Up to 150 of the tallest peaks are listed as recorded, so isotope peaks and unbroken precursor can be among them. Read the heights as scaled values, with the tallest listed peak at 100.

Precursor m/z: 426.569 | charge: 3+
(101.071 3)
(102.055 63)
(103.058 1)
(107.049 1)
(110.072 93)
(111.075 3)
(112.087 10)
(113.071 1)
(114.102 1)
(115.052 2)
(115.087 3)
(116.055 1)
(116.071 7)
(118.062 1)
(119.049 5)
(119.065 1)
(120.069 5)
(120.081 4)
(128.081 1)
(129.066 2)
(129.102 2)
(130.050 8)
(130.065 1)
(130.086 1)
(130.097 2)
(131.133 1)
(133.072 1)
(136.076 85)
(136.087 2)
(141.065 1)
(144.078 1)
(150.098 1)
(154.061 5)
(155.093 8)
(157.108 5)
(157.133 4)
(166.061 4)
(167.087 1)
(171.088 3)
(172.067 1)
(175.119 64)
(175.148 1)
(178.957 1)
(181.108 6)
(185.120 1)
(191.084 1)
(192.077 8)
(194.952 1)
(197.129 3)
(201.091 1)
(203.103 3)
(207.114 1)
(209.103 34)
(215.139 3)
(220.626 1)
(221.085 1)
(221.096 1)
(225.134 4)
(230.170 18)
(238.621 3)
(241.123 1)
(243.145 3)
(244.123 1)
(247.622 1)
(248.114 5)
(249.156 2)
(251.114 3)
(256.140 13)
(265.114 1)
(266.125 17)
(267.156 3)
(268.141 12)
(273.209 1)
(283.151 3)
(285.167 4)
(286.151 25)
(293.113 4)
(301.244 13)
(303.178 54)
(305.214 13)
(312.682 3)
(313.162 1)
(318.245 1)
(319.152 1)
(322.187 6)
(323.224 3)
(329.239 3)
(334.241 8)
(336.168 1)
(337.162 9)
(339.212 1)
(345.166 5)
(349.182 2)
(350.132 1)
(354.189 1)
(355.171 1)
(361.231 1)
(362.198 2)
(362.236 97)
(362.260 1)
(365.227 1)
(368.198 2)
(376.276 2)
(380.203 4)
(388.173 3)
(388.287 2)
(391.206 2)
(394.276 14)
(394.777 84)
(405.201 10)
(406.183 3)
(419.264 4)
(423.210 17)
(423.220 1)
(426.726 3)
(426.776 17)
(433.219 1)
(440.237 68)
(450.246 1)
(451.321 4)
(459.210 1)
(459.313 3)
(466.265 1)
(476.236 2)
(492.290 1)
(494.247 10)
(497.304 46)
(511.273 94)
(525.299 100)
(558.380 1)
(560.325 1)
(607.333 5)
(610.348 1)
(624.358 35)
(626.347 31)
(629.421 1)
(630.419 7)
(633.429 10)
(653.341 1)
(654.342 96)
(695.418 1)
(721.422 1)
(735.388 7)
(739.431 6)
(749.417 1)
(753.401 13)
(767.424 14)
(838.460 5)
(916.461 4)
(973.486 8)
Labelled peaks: y1 +R (175.119), y2 +Q (303.178), y3 +H (440.237), y4 +A (511.273), y4++ (256.140), y5 +L (624.358), y5++ (312.682), y6 +E (753.401), y7 +Y (916.461), b1 +(+304.21)-G (362.236), b2 +Y (525.299), b3 +E (654.342), b4 +L (767.424), b5 +A (838.460), y1-H2O (157.108), y2-H2O (285.167), y2-NH3 (286.151), y3-NH3 (423.210), y4-NH3 (494.247), y5-NH3 (607.333), y6-H2O (735.388), y6-H2O++ (368.198), b4-H2O (749.417), a1 (334.241), a2 (497.304), a3 (626.347), a4 (739.431), int AH-CO (181.108), int AH (209.103), int HQ (266.125), int YE (293.113), int LAH (322.187), int AHQ (337.162), int LAHQ (450.246), immonium Q (101.071), immonium E (102.055), immonium H (110.072), immonium R-NH3 (112.087), immonium Y (136.076), whole tag (305.214), tag reporter (131.133), immonium E M+1 (103.058), immonium H M+1 (111.075)
Match: (+304.21)-GYELAHQR
ID confidence: 0.99
Molecular formula: C50[13C]7H89N15[15N]2O16 | Share of listed intensity explained: 74% | Neutral mass: 1276.685 Da | Order not shown by the fragments: none

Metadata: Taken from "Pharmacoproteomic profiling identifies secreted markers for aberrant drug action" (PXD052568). The sample derives from Homo sapiens. The proteins were cleaved with trypsin.